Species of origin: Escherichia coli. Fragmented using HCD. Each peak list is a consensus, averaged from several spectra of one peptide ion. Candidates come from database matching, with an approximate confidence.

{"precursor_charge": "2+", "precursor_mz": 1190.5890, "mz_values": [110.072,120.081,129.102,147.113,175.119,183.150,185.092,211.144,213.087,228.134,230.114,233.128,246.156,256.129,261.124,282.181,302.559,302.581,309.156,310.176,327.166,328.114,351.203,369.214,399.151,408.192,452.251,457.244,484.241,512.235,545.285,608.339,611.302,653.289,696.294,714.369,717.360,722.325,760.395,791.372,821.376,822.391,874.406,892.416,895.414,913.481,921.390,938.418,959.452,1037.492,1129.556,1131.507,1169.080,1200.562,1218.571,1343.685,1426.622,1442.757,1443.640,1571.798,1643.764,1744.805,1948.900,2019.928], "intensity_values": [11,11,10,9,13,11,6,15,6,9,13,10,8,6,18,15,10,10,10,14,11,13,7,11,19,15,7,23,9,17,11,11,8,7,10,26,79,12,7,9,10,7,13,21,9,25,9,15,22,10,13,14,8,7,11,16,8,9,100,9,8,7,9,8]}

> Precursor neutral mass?
Using (m/z − 1.00728) × 2, the mass is 2379.163 Da.

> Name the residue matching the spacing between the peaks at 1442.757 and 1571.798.
Difference 129.041, in line with glutamate (E) (residue mass 129.043).

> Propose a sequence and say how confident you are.
(carb)-AIDDHTLEVTLSEPVPYFYK, probability 0.99

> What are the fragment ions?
{"y1": 147.113, "y2": 310.176, "y3": 457.244, "y5": 717.360, "y7": 913.481, "y9": 1129.556, "y11": 1343.685, "y12": 1442.757, "y13": 1571.798, "b2": 228.134, "b6": 696.294, "b8": 938.418, "b9": 1037.492, "y1-H2O": 129.102, "b7-H2O": 791.372, "int. PYF": 408.192, "immonium H": 110.072, "immonium F": 120.081}